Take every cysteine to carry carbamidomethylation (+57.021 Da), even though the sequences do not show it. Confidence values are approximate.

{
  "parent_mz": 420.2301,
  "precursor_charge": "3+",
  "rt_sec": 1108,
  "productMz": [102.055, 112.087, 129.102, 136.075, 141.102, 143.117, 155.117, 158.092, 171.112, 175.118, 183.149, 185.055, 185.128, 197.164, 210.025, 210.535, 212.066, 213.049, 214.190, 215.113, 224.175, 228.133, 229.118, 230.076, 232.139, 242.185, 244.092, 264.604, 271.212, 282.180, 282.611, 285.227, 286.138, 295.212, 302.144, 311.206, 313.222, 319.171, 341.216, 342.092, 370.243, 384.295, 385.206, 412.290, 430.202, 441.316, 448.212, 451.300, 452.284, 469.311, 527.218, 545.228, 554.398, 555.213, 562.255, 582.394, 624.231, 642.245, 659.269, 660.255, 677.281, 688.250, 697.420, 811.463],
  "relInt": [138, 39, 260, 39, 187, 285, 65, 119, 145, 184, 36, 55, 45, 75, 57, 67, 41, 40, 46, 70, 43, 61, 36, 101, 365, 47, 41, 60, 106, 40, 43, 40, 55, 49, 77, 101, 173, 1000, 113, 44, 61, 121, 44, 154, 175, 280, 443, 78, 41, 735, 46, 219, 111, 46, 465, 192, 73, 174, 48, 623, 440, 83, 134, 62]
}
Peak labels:
y1 175.118
y2 232.139
y3 319.171
y4 448.212
y5 562.255
y6 677.281
b2 242.185
b3 313.222
b4 412.290
b5 469.311
b6 582.394
b7 697.420
b8 811.463
y1-NH3 158.092
y2-NH3 215.113
y3-NH3 302.144
y4-H2O 430.202
y5-NH3 545.228
y6-H2O 659.269
y6-NH3 660.255
b2-H2O 224.175
b3-H2O 295.212
b5-H2O 451.300
b5-NH3 452.284
a2 214.190
a3 285.227
a4 384.295
a5 441.316
a6 554.398
int(AV-CO) 143.117
int(AV) 171.112
int(IA) 185.128
int(AVG) 228.133
int(ID) 229.118
int(DN) 230.076
int(NE) 244.092
int(GID) 286.138
int(IAVG) 341.216
int(VGID) 385.206
imm(E) 102.055
imm(R-NH3) 112.087
Match: KIAVGIDNESGR - 99%
Explained intensity: 81%
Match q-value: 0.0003
Order not shown by the fragments: K1-I2

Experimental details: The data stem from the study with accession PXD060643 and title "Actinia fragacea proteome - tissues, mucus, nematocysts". The sample is from Actinia fragacea. Digested with trypsin. What were the spectra measured on? Q Exactive HF.